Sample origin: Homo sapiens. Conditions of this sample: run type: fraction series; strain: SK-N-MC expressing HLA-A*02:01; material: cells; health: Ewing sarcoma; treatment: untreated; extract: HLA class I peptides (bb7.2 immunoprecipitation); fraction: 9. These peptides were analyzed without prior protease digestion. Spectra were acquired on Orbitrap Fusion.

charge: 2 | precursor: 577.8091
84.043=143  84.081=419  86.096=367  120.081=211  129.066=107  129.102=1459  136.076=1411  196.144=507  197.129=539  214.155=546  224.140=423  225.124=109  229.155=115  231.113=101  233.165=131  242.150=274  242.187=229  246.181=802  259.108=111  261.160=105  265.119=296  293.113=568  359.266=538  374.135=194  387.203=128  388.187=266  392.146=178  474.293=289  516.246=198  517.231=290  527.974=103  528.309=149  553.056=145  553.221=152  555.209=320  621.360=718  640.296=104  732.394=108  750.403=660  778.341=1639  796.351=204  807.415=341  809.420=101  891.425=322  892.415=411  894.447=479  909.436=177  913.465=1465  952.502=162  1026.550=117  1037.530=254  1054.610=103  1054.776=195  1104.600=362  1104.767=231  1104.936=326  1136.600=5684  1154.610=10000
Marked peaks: Imm-E-H2O = 84.043, Imm-K-NH3 = 84.081, Imm-L/I = 86.096, Imm-F = 120.081, Imm-Y = 136.076, a2 = 214.155, b2-H2O = 224.140, b2-NH3 = 225.124, y2-NH3 = 229.155, b2 = 242.150, y2 = 246.181, y3 = 359.266, internal EFD-H2O = 374.135, b3-H2O = 387.203, b3-NH3 = 388.187, internal EFD = 392.146, y4 = 474.293, b4-H2O = 516.246, b4-NH3 = 517.231, internal YEFD = 555.209, y5 = 621.360, y6-H2O = 732.394, y6 = 750.403, b6-H2O = 778.341, b6 = 796.351, b7-H2O = 891.425, b7-NH3 = 892.415, b7 = 909.436, y7 = 913.465, y8 = 1026.550, b8 = 1037.530, prec = 1154.610
Assignment: QLYEFDIKV (0.99)
Formula: C55H83N11O16
Precursor error: +1.5 ppm
Explained intensity: 65%
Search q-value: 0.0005
Protein: N-acetylglucosamine-6-sulfatase (GNS, P15586)
Residues: 342-350
Precursor neutral mass: 1153.604 Da